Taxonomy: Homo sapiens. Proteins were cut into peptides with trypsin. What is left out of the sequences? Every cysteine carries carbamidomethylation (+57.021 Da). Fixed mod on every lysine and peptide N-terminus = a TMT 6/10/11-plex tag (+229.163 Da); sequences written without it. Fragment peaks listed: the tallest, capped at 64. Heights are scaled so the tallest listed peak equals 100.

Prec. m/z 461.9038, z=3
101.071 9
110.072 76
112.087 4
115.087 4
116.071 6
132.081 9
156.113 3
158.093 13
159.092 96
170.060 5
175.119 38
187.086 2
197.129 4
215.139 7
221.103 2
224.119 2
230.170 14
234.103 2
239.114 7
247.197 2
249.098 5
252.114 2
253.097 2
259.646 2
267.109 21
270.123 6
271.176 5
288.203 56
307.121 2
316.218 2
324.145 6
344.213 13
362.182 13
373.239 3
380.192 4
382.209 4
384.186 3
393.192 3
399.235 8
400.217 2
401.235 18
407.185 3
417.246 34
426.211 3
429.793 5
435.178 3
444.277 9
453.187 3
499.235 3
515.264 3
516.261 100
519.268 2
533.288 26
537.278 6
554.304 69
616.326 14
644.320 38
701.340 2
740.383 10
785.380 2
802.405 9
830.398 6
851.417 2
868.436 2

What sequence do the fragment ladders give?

Since the precursor at m/z 461.9038 has charge 3+, its neutral mass is 1382.690 Da.

In the y series, reading runs from the C-terminus and begins at water plus a proton (19.018):
y1 175.119: +156.101 = R
y2 288.203: +113.084 = L/I
y3 417.246: +129.043 = E
y4 554.304: +137.058 = H
y5 740.383: +186.079 = W
y6 868.436: +128.053 = Q
Delta mass, final y ion to intact peptide (MH+): 515.26 = a gap, not read here

b series | from N-terminus | start H+ (1.007):
b1 344.213: +343.206 = N with the terminal +229.16
b2 401.235: +57.022 = G
b3 516.261: +115.026 = D
b4 644.320: +128.059 = Q
b5 830.398: +186.078 = W

Record: peptide NGDQWHEIR, matched; mass 1382.689 Da, calculated. These steps cannot tell L from I.

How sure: 0.99
Assignments: y1 +R (175.119), y2 +I (288.203), y3 +E (417.246), y4 +H (554.304), y5 +W (740.383), y6 +Q (868.436), b1 +N (344.213), b2 +G (401.235), b3 +D (516.261), b4 +Q (644.320), b5 +W (830.398), y1-17 (158.093), y2-17 (271.176), y3-18 (399.235), y3-17 (400.217), y4-17 (537.278), y5-17^2+ (362.182), y6-17 (851.417), y6-17^2+ (426.211), b3-17 (499.235), a1 (316.218), a2 (373.239), a4 (616.326), a5 (802.405), int. HE-28 (239.114), int. HE-18 (249.098), int. HE (267.109), int. WH (324.145), int. HEI (380.192), int. WHE-18 (435.178), int. WHE (453.187), immonium Q (101.071), immonium H (110.072), immonium R-17 (112.087), immonium W (159.092), tag ion (230.170)